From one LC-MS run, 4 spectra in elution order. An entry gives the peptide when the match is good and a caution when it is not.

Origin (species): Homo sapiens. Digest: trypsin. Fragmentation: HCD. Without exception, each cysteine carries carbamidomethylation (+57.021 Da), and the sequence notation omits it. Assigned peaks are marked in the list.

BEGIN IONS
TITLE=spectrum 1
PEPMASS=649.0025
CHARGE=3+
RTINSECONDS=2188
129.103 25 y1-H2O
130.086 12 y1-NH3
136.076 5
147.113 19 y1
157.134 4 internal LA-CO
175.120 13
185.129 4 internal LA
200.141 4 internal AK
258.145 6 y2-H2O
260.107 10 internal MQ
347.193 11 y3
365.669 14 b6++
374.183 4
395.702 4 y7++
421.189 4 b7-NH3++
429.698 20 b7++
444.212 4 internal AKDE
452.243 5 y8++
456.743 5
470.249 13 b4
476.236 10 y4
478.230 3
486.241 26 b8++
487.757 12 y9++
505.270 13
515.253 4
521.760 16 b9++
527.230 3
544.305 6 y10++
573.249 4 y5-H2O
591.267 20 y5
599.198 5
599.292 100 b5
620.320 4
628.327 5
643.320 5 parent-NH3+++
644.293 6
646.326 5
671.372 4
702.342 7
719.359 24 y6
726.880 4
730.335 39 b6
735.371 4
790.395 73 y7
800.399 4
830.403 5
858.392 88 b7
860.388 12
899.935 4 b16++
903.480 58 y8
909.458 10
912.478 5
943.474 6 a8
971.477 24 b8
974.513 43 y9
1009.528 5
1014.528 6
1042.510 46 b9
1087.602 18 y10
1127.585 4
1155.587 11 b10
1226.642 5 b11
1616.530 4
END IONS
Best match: RQNAEMQLAIAKDEAEK
Estimated confidence: very strong, 99%
Mass error: +6.3 ppm
Taxon: Homo sapiens

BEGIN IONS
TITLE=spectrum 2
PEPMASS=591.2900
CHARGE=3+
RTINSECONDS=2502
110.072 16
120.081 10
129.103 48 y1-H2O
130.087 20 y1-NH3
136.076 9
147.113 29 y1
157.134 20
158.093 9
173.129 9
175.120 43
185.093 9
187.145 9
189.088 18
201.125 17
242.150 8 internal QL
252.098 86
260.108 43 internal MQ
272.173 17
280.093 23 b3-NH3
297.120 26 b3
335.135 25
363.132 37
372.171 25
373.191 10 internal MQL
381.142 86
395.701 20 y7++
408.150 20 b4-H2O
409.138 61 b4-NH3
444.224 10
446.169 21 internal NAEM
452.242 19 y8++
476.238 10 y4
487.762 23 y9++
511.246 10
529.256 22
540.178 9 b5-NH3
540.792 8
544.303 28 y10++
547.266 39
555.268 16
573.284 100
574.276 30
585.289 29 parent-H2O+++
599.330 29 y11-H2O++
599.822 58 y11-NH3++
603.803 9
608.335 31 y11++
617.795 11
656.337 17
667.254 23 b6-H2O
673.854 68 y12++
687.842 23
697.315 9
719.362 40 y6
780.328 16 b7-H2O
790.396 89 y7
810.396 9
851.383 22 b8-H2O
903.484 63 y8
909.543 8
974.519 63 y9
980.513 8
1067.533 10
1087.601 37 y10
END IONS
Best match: (-17.03)-QNAEMQLAIAKDEAEK
Estimated confidence: very strong, 99%
Mass error: +1.3 ppm
Taxon: Homo sapiens

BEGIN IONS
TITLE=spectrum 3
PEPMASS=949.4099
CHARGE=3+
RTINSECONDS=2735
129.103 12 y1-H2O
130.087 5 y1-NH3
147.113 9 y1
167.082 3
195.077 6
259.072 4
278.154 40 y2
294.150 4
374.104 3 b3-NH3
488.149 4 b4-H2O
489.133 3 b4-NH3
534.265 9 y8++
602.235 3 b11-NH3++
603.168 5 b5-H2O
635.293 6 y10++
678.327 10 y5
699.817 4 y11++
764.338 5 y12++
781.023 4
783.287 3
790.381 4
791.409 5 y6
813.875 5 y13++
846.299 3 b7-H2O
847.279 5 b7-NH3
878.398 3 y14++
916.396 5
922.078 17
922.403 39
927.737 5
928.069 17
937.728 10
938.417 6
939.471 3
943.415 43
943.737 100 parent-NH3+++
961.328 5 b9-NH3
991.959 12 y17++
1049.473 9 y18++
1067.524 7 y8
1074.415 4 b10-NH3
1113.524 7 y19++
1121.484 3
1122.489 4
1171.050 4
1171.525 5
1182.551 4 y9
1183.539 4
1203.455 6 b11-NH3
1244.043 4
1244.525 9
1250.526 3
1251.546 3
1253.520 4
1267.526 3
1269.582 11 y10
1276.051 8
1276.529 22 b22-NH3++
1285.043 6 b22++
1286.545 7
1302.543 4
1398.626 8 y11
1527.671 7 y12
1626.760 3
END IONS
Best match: QM(+15.99)DDDKDGGIEVEESDEFIREDMK
Estimated confidence: very strong, 99%
Mass error: +6.1 ppm
Taxon: Homo sapiens

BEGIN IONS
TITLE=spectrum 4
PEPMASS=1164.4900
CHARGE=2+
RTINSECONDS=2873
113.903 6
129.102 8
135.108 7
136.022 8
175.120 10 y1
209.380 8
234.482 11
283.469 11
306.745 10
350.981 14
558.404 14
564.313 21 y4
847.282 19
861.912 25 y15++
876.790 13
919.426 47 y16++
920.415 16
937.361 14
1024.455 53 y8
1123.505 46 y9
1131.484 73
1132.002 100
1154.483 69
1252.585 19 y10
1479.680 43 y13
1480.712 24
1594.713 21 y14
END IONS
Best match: Q(+0.98)MDDDKDGGIEVEESDEFIR
Estimated confidence: weak, 50%
Alternatives: QMDDDKDGGIEVEESDEFIR selected as M+1, weak, 40%
A deamidated peptide is hard to tell from a heavier isotope of the unmodified one.
Taxon: Homo sapiens